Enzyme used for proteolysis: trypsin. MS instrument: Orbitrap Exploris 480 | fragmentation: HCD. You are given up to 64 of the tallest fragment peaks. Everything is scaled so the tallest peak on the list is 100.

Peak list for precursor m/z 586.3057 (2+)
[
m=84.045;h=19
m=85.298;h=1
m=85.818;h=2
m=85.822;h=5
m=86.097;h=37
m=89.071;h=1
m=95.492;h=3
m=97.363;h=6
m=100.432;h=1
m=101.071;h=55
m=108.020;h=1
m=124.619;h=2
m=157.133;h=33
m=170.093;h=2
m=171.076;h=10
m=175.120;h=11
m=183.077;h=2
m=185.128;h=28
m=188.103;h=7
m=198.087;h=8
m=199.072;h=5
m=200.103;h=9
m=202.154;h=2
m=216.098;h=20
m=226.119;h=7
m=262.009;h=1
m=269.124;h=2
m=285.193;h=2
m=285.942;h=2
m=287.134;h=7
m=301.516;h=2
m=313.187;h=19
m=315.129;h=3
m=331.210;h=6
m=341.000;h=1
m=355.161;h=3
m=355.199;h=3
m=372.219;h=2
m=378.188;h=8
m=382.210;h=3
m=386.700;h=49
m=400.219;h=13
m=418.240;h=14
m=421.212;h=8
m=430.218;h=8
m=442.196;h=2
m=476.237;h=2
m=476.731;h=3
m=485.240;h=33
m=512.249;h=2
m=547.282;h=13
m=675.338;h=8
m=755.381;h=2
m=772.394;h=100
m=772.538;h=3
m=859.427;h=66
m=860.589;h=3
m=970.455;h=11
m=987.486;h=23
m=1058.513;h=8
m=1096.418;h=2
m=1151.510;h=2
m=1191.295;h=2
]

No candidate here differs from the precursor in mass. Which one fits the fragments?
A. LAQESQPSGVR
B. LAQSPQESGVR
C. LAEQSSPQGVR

Pick B, LAQSPQESGVR. Matched b and y fragment ions: 9 for A, 14 for B and 5 for C.

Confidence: very strong, 99%
Matched peaks: y1 = 175.120, y3 = 331.210, y4 = 418.240, y5 = 547.282, y6 = 675.338, y7 = 772.394, y7++ = 386.700, y8 = 859.427, y8++ = 430.218, y9 = 987.486, y10 = 1058.513, b2 = 185.128, b3 = 313.187, b4 = 400.219, y7-NH3++ = 378.188, y8-H2O++ = 421.212, y9-NH3 = 970.455, y9-H2O++ = 485.240, b4-H2O = 382.210, a2 = 157.133, a3 = 285.193, int(QS-CO) = 188.103, int(QS-H2O) = 198.087, int(AQ) = 200.103, int(QS) = 216.098, int(PQ) = 226.119, int(AQS-H2O) = 269.124, int(AQS) = 287.134, int(PQE) = 355.161, int(SPQE) = 442.196, immonium E-H2O = 84.045, immonium L/I = 86.097, immonium Q = 101.071